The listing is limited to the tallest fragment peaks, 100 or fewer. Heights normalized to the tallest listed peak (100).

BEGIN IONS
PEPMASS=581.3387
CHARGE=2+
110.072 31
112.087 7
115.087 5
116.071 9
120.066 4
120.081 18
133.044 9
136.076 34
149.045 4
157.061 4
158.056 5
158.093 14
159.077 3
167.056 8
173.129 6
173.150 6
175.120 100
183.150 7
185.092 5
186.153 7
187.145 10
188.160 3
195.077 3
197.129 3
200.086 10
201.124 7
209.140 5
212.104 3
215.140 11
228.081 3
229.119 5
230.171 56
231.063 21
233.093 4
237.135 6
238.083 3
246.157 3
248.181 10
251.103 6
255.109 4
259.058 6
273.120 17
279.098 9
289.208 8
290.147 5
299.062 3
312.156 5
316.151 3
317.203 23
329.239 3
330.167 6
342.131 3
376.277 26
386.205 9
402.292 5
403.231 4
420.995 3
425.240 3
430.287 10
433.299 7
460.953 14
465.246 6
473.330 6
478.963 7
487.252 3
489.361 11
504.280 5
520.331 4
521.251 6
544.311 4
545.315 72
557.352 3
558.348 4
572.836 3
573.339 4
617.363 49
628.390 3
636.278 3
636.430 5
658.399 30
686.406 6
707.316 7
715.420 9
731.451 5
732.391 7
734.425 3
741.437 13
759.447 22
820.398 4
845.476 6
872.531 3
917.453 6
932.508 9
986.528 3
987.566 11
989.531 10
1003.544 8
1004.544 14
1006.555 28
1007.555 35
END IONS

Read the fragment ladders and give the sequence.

Precursor (2+) at m/z 581.3387: neutral mass 1160.663 Da.

y series, read from the C-terminus, beginning at water plus a proton (19.018):
y1 175.120: +156.102 = R
y2 290.147: +115.027 = D
y3 403.231: +113.084 = L/I
y4 504.280: +101.049 = T
y5 617.363: +113.083 = L/I
y6 732.391: +115.028 = a gap consistent with D
y7 845.476: +113.085 = L/I
Gap from the last y ion to MH+: 316.19 = S with the terminal +229.16

The b ladder begins at 1.007 (a proton) and is read from the N-terminus:
b1 317.203: +316.196 = S with the terminal +229.16
b2 430.287: +113.084 = L/I
b3 545.315: +115.028 = a gap consistent with D
b4 658.399: +113.084 = L/I
b5 759.447: +101.048 = T
b6 872.531: +113.084 = L/I
b7 987.566: +115.035 = D
MH+ less water exceeds the last b ion by 156.09, corresponding to R

Putting the steps together: [TMT6plex]-SL[gap 115.028]LTLDR. This is not a full sequence. L is written for L/I.

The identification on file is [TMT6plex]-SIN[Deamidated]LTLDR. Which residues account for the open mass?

115.028: N[Deamidated], 115.027 by calculation
The peptide's calculated mass is 1160.660 Da.

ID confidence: high
Peaks accounted for:
y1 +R 175.12
y2 +D 290.15
y3 +L 403.23
y4 +T 504.28
y5 +L 617.36
y6 +N[Deamidated] 732.39
y7 +I 845.48
b1 +[TMT6plex]-S 317.20
b2 +I 430.29
b3 +N[Deamidated] 545.32
b4 +L 658.40
b5 +T 759.45
b6 +L 872.53
b7 +D 987.57
y1-NH3 158.09
y2-NH3 273.12
y3-NH3 386.21
y4-NH3 487.25
b5-H2O 741.44
a1 289.21
a2 402.29
a5 731.45
internal-N[Deamidated]LT-H2O 312.16
internal-N[Deamidated]LT 330.17
immonium R-NH3 112.09
cleaved tag 230.17